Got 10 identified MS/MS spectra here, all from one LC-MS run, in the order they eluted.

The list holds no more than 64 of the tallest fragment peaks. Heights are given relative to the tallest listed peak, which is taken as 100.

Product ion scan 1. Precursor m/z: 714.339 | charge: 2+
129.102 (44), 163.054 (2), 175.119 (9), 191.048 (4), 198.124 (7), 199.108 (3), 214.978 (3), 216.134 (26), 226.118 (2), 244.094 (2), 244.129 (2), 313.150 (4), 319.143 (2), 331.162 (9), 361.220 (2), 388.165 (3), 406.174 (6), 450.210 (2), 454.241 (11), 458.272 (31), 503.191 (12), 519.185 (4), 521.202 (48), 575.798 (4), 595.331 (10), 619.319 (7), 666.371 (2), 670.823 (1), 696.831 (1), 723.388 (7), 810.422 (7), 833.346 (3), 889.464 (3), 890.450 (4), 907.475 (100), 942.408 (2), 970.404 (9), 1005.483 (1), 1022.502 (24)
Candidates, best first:
#1 SCSKDPSGAHPSVR | firm, 99%
Modified residues: none | Chemical formula: C57H94N20O21S | Explained intensity: 86% | Precursor neutral mass: 1426.663 Da
Annotation:
y9 907.475
b5 521.202
y4 458.272
int SK 216.134
y10 1022.502
b5-H2O 503.191
y9^2 454.241
y5 595.331
y1 175.119
int SKD 331.162
b10 970.404
y7 723.388
y8 810.422
int SK-H2O 198.124
y12^2 619.319
b4 406.174
y11^2 575.798
b2 191.048
y9-NH3 890.450
int PSGA 313.150
b9 833.346
y9-H2O 889.464
b4-H2O 388.165
y6 666.371
int KD 244.129
int PSGAH 450.210
a2 163.054
y3 361.220
a10 942.408
int CSK 319.143
y13^2 670.823
y10-NH3 1005.483

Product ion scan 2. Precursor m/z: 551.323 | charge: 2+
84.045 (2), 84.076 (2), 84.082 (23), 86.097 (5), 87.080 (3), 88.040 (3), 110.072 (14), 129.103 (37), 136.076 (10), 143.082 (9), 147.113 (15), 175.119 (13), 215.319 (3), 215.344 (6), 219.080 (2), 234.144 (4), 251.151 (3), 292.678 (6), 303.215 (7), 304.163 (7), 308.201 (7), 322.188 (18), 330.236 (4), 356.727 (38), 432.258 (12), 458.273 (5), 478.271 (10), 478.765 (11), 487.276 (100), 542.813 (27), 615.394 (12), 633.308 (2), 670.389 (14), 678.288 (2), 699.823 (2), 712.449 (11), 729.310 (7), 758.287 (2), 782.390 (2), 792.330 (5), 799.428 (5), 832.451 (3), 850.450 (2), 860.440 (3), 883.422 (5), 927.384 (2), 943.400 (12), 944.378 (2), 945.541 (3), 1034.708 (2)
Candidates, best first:
#1 RLATVEERK | firm, 99%
Modified residues: none | Chemical formula: C46H84N16O15 | Explained intensity: 32% | Precursor neutral mass: 1100.631 Da
Annotation:
y1-H2O 129.103
precursor-NH3^2 542.813
imm(K-NH3) 84.082
y1 147.113
b6 670.389
y3 432.258
b8^2 478.271
y2 303.215
b7 799.428
imm(L/I) 86.097
y8 945.541
y7 832.451
imm(E-H2O) 84.045

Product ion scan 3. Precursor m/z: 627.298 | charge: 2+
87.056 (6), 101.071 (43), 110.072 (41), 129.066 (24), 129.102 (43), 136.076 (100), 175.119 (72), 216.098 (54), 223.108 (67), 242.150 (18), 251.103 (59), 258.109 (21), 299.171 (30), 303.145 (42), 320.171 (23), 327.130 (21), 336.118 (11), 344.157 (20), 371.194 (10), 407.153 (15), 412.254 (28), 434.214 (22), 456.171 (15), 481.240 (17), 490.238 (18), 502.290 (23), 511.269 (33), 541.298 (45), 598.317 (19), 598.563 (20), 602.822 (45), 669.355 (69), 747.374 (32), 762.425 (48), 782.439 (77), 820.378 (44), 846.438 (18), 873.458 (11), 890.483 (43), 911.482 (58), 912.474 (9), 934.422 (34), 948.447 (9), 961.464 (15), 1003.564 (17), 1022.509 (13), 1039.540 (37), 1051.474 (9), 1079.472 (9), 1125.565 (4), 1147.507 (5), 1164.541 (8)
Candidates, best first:
#1 YRNPVSQCMR | good, 90%
Modified residues: none | Chemical formula: C51H84N18O15S2 | Explained intensity: 26% | Precursor neutral mass: 1252.581 Da
Annotation:
imm(Y) 136.076
y1 175.119
y7 820.378
imm(Q) 101.071
b2-NH3 303.145
y8 934.422
b2 320.171
b3 434.214
a9 1051.474
b9 1079.472
imm(N) 87.056

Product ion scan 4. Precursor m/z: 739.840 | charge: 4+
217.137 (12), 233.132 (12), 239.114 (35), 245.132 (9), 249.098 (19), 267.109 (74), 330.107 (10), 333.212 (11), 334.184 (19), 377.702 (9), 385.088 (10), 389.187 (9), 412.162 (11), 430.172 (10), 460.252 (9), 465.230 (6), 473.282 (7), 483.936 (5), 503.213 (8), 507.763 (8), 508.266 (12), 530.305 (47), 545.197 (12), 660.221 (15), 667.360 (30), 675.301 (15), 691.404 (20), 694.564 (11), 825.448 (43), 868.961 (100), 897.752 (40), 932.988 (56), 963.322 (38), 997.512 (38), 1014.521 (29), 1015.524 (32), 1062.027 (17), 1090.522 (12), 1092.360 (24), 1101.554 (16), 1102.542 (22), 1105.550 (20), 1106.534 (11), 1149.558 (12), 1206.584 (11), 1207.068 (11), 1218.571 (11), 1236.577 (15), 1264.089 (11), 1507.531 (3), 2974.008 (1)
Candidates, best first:
#1 HEYDDSSEEQSAEIRGQLQSHGVQAR | firm, 99%
Modified residues: none | Chemical formula: C120H186N40O48 | Explained intensity: 64% | Precursor neutral mass: 2955.331 Da
Annotation:
y16^2 868.961
b2 267.109
y17^2 932.988
y5 530.305
y15^2 825.448
b8 963.322
y18^2 997.512
a2 239.114
y6 667.360
b9 1092.360
y20^2 1105.550
y6^2 334.184
b2-H2O 249.098
y19^2 1062.027
b5 660.221
b4 545.197
y22^2 1206.584
b3-H2O 412.162
y23^2 1264.089
b3 430.172
y7^2 377.702
y4 473.282
y13^3 483.936
b13 1507.531

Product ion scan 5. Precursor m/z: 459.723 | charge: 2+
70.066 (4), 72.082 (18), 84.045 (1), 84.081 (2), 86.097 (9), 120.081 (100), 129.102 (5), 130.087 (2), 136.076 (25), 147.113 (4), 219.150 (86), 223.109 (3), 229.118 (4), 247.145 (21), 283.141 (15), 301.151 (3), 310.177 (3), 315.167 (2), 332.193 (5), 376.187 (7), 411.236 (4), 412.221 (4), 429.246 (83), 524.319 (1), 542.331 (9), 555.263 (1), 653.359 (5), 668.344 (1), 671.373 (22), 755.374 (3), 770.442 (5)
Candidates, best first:
#1 YSLNMYK | good, 90%
Modified residues: none | Chemical formula: C42H63N9O12S | Explained intensity: 13% | Precursor neutral mass: 917.431 Da
Annotation:
imm(Y) 136.076
imm(L/I) 86.097
y1-H2O 129.102
y1 147.113
y6 755.374
a2 223.109
y2 310.177
imm(K-NH3) 84.081
y1-NH3 130.087
y4 555.263
y5 668.344

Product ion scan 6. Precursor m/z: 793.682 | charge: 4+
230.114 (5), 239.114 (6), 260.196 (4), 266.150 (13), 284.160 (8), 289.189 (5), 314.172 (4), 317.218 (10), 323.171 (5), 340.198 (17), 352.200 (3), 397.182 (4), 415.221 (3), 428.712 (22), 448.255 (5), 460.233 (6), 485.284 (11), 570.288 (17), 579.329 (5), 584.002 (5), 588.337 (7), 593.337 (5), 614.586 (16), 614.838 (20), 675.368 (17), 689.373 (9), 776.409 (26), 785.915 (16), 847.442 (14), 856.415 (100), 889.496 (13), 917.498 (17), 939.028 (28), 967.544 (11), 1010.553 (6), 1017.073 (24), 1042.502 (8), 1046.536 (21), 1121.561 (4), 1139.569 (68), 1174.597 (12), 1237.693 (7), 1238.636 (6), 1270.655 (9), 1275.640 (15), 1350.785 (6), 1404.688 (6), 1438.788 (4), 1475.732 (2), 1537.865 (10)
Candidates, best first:
#1 GVPNKPETLREKETQLLVPSVPGQNPESK | good, 90%
Modified residues: none | Chemical formula: C138H231N39O46 | Explained intensity: 48% | Precursor neutral mass: 3170.699 Da
Annotation:
y8 856.415
y11 1139.569
b18^2 1017.073
y8^2 428.712
int PNK 340.198
y11^2 570.288
int VPS-H2O 266.150
b17^2 967.544
y10 1042.502
int VPS 284.160
y4 460.233
y12 1238.636
b6 593.337
int TQ 230.114
y11-H2O 1121.561
int PGQN 397.182

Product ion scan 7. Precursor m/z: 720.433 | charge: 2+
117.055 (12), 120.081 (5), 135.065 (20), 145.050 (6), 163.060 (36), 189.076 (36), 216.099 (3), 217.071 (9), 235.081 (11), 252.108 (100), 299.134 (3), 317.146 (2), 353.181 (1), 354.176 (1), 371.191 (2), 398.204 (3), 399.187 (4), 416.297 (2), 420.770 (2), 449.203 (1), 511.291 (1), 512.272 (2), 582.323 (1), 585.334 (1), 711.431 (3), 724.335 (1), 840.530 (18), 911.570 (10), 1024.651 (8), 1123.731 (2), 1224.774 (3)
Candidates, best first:
#1 QSTVLAPVIDLKR | firm, 99%
Modified residues: none | Chemical formula: C64H114N18O19 | Explained intensity: 22% | Precursor neutral mass: 1438.851 Da
Annotation:
y7 840.530
y8 911.570
y9 1024.651
b4-NH3 399.187
b4-H2O 398.204
precursor-H2O^2 711.431
b2 216.099
b3-H2O 299.134
y11 1224.774
y3 416.297
b3 317.146
y10 1123.731
b5-NH3 512.272
y7^2 420.770
b5-H2O 511.291
b6-H2O 582.323

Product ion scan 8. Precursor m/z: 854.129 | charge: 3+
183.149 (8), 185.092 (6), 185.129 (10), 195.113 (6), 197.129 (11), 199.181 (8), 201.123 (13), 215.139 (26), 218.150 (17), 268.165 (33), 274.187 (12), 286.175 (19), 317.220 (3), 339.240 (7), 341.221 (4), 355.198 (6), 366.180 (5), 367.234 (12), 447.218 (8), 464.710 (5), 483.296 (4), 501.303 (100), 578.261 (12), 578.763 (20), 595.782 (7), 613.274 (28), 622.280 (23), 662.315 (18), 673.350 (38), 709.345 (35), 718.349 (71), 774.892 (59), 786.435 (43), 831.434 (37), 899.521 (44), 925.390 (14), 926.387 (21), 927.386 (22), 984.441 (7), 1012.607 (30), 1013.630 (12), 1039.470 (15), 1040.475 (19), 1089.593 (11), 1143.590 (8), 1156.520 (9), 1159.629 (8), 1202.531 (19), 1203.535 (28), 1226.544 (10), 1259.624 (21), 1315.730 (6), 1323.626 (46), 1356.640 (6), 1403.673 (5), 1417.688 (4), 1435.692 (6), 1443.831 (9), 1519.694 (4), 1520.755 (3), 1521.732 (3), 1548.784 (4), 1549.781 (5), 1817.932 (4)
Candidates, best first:
#1 ELENGSHIRGDINILLIGDPSVAK | good, 90%
Modified residues: none | Chemical formula: C111H186N32O37 | Explained intensity: 51% | Precursor neutral mass: 2559.365 Da
Annotation:
y5 501.303
b13^2 718.349
b14^2 774.892
y9 899.521
y8 786.435
y7 673.350
b15^2 831.434
b13-H2O^2 709.345
y10 1012.607
a2 215.139
y2 218.150
y2-NH3 201.123
y22^2 1159.629
b11-H2O^2 595.782
int PSVA 355.198
b13 1435.692
int PS 185.092
b14 13C 1549.781
b13-H2O 1417.688
y5-H2O 483.296
b14 1548.784
int INI 341.221
y3 317.220

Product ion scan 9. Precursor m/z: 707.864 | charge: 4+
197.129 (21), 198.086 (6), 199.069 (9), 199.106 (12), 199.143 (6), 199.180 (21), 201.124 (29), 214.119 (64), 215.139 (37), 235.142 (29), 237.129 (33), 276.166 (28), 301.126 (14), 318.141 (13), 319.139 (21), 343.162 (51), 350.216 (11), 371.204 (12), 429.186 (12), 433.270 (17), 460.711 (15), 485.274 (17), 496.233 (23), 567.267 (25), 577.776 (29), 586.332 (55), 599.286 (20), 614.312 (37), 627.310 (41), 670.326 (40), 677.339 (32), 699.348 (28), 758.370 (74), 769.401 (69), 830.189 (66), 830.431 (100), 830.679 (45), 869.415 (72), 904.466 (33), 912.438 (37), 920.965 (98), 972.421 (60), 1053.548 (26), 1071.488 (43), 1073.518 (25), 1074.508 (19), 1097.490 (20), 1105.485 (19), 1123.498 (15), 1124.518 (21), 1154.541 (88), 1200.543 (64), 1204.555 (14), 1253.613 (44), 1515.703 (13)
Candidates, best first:
#1 YQHGIAVIGNFLYVVGGQSNYDTKGK | good, 90%
Modified residues: none | Chemical formula: C129H194N34O38 | Explained intensity: 31% | Precursor neutral mass: 2827.427 Da
Annotation:
y11 1154.541
y14^2 758.370
b7 769.401
int VGG 214.119
y12 1253.613
y12^2 627.310
b6 670.326
y8 912.438
y11^2 577.776
b10 1053.548
int GNF 319.139
b5 599.286
y4 433.270
b3 429.186

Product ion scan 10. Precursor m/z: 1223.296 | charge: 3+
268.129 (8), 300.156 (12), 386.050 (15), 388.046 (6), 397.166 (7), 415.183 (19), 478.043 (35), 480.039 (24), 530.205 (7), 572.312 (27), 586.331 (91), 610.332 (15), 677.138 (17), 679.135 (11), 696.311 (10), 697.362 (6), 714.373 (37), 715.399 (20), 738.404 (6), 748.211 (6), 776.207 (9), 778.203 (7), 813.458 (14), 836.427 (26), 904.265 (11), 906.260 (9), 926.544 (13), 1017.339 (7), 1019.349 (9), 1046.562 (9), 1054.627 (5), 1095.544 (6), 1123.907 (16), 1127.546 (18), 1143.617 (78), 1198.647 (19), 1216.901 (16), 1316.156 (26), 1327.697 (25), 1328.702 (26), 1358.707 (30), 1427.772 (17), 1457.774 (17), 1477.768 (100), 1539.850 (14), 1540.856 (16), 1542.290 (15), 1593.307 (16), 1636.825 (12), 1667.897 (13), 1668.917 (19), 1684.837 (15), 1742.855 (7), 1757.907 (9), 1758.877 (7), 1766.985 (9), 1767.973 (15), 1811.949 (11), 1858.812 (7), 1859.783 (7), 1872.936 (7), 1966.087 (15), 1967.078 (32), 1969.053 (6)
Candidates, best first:
#1 ALDPSTEPLIFQQLEIDHYVGSAPPLPEGPPPSR | good, 90%
Modified residues: none | Chemical formula: C167H255N41O52 | Explained intensity: 35% | Precursor neutral mass: 3666.866 Da
Annotation:
y27^2 1477.768
y11 1143.617
y14 1358.707
y11^2 572.312
y24^2 1316.156
y8 836.427
int PSTE 415.183
y15 1457.774
y6 610.332
y28^2 1542.290
b3 300.156
b7-H2O 696.311
y17 1757.907
y10 1046.562
y18 1872.936

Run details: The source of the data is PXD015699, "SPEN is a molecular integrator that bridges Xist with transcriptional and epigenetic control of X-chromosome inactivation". This one is from Mus musculus. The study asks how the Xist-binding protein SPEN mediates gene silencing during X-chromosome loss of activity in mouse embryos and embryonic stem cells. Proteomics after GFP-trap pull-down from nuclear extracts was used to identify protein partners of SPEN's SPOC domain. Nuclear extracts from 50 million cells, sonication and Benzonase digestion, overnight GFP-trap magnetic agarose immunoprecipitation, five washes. Sample conditions: material: nuclear extract; extract: GFP-trap immunoprecipitate. Cleavage enzyme: trypsin. These are HCD spectra acquired on Q Exactive HF-X.